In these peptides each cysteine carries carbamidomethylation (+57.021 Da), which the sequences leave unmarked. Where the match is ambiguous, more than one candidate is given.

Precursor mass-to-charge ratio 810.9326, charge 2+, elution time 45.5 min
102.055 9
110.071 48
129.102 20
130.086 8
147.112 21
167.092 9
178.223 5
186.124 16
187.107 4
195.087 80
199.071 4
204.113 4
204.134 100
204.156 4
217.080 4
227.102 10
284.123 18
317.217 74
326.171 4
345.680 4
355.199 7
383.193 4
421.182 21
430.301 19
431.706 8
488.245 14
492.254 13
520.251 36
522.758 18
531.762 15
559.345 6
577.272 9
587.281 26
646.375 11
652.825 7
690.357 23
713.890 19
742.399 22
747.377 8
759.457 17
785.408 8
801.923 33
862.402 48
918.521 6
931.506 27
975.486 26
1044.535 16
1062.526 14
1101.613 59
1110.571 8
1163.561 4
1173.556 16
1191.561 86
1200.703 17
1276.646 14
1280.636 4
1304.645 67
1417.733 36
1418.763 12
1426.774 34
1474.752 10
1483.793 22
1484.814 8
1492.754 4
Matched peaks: 147.11 = y1; 204.13 = y2; 317.22 = y3; 430.30 = y4; 559.35 = y5; 646.38 = y6; 759.46 = y7; 931.51 = y9; 1101.61 = y11; 1426.77 = y14; 713.89 = y14++; 1483.79 = y15; 742.40 = y15++; 195.09 = b2; 421.18 = b4; 520.25 = b5; 577.27 = b6; 690.36 = b7; 747.38 = b8; 862.40 = b9; 431.71 = b9++; 975.49 = b10; 488.25 = b10++; 1062.53 = b11; 531.76 = b11++; 1191.56 = b12; 1304.65 = b13; 652.83 = b13++; 1417.73 = b14; 1474.75 = b15; 129.10 = y1-H2O; 130.09 = y1-NH3; 186.12 = y2-H2O; 187.11 = y2-NH3; 522.76 = b11-H2O++; 1173.56 = b12-H2O; 587.28 = b12-H2O++; 167.09 = a2; 492.25 = a5; 1163.56 = a12; 1276.65 = a13; 801.92 = p-H2O++; 199.07 = int. SE-H2O; 217.08 = int. SE; 227.10 = int. PE; 284.12 = int. GPE; 326.17 = int. PEV; 383.19 = int. GPEV; 102.06 = E immonium; 110.07 = H immonium; 1484.81 = y15 13C
Rank 1: HGPEVGLGDLSEIIGK - very strong, 99%
Mods: none; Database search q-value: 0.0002; Residues whose order the peaks leave open: P3-E4

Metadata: The sample: run type: standard; material: synthetic tryptic peptide pool. How were the spectra acquired? On Orbitrap Fusion ETD, using HCD. Material: synthetic peptides.